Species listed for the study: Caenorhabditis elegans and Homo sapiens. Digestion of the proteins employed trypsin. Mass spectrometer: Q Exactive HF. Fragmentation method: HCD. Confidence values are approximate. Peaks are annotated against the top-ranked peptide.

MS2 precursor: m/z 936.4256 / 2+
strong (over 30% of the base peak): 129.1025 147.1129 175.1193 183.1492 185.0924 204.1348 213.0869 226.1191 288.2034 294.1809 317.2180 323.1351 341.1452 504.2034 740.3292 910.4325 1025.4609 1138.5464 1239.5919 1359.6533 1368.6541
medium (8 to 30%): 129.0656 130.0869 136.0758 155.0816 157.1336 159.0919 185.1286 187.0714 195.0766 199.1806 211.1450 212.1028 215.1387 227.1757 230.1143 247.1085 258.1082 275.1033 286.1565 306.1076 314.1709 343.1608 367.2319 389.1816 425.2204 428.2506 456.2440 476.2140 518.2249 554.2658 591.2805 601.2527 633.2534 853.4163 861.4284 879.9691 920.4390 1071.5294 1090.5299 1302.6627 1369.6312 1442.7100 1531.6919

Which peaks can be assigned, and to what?
147.1129 y1 +K
294.1809 y2 +F
425.2204 y3 +M
554.2658 y4 +E
740.3292 y6 +GE
853.4163 y7 +L
910.4325 y8 +G
1025.4609 y9 +N(+0.98)
1138.5464 y10 +L
1239.5919 y11 +T
1531.6919 y13 +YE
213.0869 b2 +DP
341.1452 b3 +Q
504.2034 b4 +Y
633.2534 b5 +E
129.1025 y1-H2O
130.0869 y1-NH3
195.0766 b2-H2O
323.1351 b3-H2O
185.0924 a2
476.2140 a4
187.0714 internal GE
215.1387 internal TL
226.1191 internal PQ
343.1608 internal N(+0.98)GLG
389.1816 internal PQY
518.2249 internal PQYE
136.0758 imm(Y)

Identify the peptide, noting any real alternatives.
1) DPQYETLN(+0.98)GLGEEMFK (secure)

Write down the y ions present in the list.
y1, y2, y3, y4, y6, y7, y8, y9, y10, y11 and y13.

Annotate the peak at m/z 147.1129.
m/z 147.1129 = y1; the last residue (K), charge 1+.

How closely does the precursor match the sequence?
From the calculated m/z, 936.4220, an error of +3.8 ppm follows.

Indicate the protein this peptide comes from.
Uncharacterized protein (CELE_F47B3.4, O01553, Caenorhabditis elegans), residues 196 to 211; it is shared, with other genes numbering 2.